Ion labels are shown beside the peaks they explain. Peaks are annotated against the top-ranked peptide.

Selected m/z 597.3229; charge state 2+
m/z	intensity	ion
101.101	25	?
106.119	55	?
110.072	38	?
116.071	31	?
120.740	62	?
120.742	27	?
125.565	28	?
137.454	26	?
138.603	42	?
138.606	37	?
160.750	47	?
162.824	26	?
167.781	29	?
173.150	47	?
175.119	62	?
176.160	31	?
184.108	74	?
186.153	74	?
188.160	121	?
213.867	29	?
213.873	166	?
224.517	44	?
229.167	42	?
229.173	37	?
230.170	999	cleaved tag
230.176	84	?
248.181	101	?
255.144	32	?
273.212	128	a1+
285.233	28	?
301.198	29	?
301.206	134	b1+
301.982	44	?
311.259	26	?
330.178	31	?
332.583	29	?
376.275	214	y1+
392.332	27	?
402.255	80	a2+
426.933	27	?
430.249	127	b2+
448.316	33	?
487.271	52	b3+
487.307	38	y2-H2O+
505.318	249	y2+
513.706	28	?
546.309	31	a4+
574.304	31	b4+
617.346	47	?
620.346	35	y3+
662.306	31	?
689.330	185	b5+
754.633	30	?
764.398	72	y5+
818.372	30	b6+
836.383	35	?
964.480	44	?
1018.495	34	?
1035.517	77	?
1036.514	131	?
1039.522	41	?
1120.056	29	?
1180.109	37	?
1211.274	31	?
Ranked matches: {"(tmt)-AEGSDEK(tmt)": 0.99}
Modified residues: a TMT 6/10/11-plex tag on the N-terminus and a TMT 6/10/11-plex tag on K7
Chemical formula: C44[13C]8H86N10[15N]2O19
Mass error: -2.4 ppm
Intensity explained: 51%
Cleavages seen: 6 of 6
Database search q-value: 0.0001

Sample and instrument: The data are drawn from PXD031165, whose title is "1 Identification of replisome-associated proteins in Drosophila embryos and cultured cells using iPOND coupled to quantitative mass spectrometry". Origin (species): Drosophila melanogaster. Recorded for this sample: material: whole embryos; time: 3-5 h after egg laying (post-MZT); extract: iPOND streptavidin pull-down of EdU-labelled nascent chromatin; multiplexed conditions: EdU pulse and thymidine chase replicates. Proteins were digested with trypsin. Fragmentation = HCD.